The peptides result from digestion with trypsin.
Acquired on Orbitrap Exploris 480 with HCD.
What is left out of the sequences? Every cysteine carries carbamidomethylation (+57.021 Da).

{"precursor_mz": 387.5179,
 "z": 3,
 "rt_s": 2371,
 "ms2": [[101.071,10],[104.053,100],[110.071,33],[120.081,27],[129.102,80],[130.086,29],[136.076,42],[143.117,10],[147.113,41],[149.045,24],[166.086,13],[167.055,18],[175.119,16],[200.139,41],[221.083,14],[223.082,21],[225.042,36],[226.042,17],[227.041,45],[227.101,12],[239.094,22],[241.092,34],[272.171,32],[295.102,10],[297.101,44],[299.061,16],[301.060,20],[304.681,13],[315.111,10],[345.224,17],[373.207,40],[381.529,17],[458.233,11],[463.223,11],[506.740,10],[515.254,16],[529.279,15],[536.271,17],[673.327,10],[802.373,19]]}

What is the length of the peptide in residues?
The peptide is 9 residues long.

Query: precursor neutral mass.
1159.532 Da [(m/z − 1.00728) × 3].

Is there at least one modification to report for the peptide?
No, none.

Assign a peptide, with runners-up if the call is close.
MNIEHYPEK
Assignment confidence: 0.99
Could also be: none close

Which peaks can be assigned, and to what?
147.11 y1
373.21 y3
536.27 y4
673.33 y5
802.37 y6
458.23 y7++
515.25 y8++
129.10 y1-H2O
130.09 y1-NH3
506.74 y8-NH3++
104.05 immonium M
110.07 immonium H
136.08 immonium Y

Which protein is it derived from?
N-acetyltransferase domain-containing protein (BILFYP9_04579, A0A6N2XCS8, Bacteroides intestinalis), residues 1 to 9 (shared; other genes: 1).

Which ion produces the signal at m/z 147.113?
Assignment for m/z 147.113: y1, i.e. the last residue (K), charge 1+.